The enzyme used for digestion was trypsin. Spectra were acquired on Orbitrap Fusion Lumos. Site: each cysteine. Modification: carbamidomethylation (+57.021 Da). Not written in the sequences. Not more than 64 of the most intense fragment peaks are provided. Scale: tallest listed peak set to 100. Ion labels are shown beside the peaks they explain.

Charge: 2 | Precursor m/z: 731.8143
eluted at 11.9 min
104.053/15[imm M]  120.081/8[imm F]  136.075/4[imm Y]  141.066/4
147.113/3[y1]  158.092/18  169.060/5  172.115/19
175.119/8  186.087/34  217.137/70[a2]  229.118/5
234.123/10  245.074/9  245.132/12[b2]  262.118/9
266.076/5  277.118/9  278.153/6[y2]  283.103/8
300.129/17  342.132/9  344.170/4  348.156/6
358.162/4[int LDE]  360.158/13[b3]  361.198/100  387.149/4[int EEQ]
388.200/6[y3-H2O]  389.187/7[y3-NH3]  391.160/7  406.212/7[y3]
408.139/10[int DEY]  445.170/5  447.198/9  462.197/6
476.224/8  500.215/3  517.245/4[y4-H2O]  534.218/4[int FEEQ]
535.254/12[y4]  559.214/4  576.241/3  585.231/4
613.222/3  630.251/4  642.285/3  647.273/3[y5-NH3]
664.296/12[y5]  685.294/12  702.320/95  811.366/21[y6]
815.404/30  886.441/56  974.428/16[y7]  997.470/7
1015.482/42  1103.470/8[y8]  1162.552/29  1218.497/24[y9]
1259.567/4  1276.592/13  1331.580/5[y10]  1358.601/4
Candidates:
1. MLDEYFEEQMK (prob. 0.99)
Modifications: none; Calculated monoisotopic mass: 1461.6156 Da; Matched intensity: 31%; Bond coverage: 10 of 10; Neutral mass: 1461.614 Da; Order not fixed by the main ion series: none